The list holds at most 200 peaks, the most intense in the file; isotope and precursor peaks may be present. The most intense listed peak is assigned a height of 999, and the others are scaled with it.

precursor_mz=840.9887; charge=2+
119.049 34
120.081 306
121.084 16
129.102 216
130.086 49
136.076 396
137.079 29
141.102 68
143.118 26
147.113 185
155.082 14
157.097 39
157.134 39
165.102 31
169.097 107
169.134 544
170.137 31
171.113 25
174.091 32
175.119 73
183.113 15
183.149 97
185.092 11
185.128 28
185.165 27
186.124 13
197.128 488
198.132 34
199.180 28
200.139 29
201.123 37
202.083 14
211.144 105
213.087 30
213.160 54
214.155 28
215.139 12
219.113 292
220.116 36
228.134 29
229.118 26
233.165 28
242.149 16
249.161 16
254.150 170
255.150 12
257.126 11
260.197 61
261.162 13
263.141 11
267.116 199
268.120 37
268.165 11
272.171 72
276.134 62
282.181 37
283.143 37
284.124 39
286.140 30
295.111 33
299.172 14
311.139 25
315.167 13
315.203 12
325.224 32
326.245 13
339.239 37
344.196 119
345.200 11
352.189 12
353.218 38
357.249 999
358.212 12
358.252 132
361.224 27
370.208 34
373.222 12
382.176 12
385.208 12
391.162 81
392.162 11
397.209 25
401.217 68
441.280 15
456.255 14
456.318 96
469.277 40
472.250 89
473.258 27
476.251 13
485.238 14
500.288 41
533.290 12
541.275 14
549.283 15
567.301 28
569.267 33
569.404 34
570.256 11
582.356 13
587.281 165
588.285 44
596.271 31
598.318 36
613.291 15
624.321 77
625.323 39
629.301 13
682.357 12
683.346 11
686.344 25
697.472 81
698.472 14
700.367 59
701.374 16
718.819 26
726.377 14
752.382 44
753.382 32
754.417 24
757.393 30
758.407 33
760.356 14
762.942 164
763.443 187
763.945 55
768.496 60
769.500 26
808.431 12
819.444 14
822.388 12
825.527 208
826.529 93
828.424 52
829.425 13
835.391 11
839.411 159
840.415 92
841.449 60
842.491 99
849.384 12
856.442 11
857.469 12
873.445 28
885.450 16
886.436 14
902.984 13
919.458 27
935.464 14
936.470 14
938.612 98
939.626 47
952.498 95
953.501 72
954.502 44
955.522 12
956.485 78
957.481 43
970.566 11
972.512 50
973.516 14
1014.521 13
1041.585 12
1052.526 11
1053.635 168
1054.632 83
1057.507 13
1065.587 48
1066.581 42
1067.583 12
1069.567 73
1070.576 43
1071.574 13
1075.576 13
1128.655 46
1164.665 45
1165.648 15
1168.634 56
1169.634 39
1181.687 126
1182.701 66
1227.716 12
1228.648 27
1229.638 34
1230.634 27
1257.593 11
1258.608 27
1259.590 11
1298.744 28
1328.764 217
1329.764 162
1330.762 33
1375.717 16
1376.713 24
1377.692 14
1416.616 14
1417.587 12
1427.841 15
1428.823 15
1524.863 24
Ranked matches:
- GVPVFQDLGAGALVPLK [0.99]
Modifications: none
Elemental formula: C79H129N19O21
Calculated monoisotopic mass: 1679.9610 Da
Error: +1.1 ppm
Matched intensity: 42%
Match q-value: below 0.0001
Peak identities: 147.113 y1 +K, 260.197 y2 +L, 357.249 y3 +P, 456.318 y4 +V, 569.404 y5 +L, 768.496 y8 +AGA, 825.527 y9 +G, 938.612 y10 +L, 1053.635 y11 +D, 1181.687 y12 +Q, 1328.764 y13 +F, 1427.841 y14 +V, 1524.863 y15 +P, 762.942 y15²⁺, 157.097 b2 +GV, 254.150 b3 +P, 353.218 b4 +V, 500.288 b5 +F, 130.086 y1-NH3, 339.239 y3-H2O, 1164.665 y12-NH3, 129.102 a2, 325.224 a4, 242.149 int(LGA), 257.126 int(GAGA), 286.140 int(DLG), 299.172 int(LGAG), 344.196 int(PVF), 391.162 int(FQD), 587.281 int(PVFQD), 700.367 int(PVFQDL), 120.081 immonium F, 121.084 immonium F iso1, 255.150 b3 iso1, 345.200 int(PVF) iso1, 358.252 y3 iso1, 392.162 int(FQD) iso1, 588.285 int(PVFQD) iso1, 701.374 int(PVFQDL) iso1, 763.443 y15²⁺ iso1, 763.945 y15²⁺ iso2, 769.500 y8 iso1, 826.529 y9 iso1, 1054.632 y11 iso1, 1329.764 y13 iso1, 1330.762 y13 iso2

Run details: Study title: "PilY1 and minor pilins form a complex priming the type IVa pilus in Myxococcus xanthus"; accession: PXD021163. Organism of origin: Myxococcus xanthus DK 1622. Sample conditions: strain: DK1622 derivative. The protease here was trypsin. Spectra from Q Exactive.